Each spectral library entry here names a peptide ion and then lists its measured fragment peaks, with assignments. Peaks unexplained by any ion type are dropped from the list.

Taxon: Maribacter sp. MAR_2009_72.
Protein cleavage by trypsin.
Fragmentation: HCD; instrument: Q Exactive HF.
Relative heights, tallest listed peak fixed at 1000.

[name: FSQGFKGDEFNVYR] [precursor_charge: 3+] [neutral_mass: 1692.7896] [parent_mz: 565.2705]
Peak mass int label
1 120.081 1000 immonium F
2 136.075 71 immonium Y
3 175.119 109 y1
4 207.112 210 a2
5 216.098 61 int SQ
6 217.098 21 b2-H2O
7 235.107 61 b2
8 273.119 39 int SQG
9 276.170 32 int FK
10 321.154 33 y2-NH3
11 338.182 110 y2
12 345.158 20 b3-H2O
13 437.251 90 y3
14 534.272 27 y4-NH3
15 551.293 171 y4
16 637.815 23 y10++
17 666.319 83 y11++
18 698.365 114 y5
19 721.343 80 y12-H2O++
20 721.840 180 y12-NH3++
21 730.344 30 y12++
22 765.366 21 y13-NH3++
23 773.866 124 y13++
24 827.397 79 y6
25 942.430 45 y7
26 982.430 23 y8-NH3
27 996.449 21 b9
28 999.449 319 y8
29 1127.542 83 y9
30 1331.650 25 y11
//
Estimated probability: 99%

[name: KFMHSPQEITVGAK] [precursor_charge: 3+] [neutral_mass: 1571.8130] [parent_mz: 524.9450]
Peak mass int label
1 110.071 521 immonium H
2 120.081 94 immonium F
3 129.102 1000 y1-H2O
4 130.086 264 y1-NH3
5 147.112 426 y1
6 201.123 125 y2-NH3
7 218.150 107 y2
8 275.172 105 y3
9 471.765 109 y9++
10 475.287 152 y5
11 588.370 102 y6
12 717.408 150 y7
13 942.515 108 y9
//
Estimated probability: 99%